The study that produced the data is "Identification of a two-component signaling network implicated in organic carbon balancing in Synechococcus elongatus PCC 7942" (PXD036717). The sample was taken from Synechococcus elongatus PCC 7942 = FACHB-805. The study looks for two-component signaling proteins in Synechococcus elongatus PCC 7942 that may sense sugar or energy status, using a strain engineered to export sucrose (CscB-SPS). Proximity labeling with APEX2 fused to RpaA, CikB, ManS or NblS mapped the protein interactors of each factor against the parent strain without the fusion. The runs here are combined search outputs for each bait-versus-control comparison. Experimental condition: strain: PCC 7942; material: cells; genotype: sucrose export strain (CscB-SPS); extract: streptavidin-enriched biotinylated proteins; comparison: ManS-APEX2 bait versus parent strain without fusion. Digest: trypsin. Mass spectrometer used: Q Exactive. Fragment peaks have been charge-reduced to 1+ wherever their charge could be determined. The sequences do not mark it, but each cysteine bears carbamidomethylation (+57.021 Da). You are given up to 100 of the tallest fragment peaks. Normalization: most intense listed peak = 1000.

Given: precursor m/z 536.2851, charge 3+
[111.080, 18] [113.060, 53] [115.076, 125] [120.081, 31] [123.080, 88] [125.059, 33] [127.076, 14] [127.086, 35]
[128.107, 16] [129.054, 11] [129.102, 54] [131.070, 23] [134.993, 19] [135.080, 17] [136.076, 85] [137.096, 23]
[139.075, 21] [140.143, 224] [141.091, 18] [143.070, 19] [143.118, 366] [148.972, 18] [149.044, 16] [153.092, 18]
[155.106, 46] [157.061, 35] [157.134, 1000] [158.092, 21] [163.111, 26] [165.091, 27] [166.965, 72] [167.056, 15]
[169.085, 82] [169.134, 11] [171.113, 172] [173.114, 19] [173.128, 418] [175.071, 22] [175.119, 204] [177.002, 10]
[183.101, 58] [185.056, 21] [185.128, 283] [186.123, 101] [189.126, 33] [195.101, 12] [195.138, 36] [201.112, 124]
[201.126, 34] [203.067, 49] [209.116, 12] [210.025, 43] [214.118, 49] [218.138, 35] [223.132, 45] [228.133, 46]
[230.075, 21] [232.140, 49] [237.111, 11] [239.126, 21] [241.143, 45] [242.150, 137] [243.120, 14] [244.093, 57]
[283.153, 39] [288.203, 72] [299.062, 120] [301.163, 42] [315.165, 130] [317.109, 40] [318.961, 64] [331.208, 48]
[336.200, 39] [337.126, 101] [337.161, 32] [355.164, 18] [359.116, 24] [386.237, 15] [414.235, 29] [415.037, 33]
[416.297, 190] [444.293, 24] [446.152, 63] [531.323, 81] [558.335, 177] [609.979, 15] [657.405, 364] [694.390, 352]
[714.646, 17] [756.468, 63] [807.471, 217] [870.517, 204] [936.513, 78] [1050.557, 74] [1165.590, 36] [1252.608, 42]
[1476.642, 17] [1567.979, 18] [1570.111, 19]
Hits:
* ALGLSDNEIYDKLR, probability 0.99
PTMs: none | Theoretical neutral mass: 1605.8362 Da | Error: -1.7 ppm | Intensity explained: 39% | Backbone bonds with an ion: 12 of 13 | Precursor neutral mass: 1605.833 Da | Stretches of unproven order: A1-L2
Annotated peaks: 157.134: a2; 694.390: y5; 185.128: b2; 807.471: y6; 175.119: y1; 416.297: y3; 242.150: b3; 136.076: immonium Y; 531.323: y4; 936.513: y7; 1050.557: y8; 288.203: y2; 446.152: SDNE internal; 1252.608: y10; 317.109: SDN internal; 1165.590: y9; 359.116: DNE internal; 158.092: y1-NH3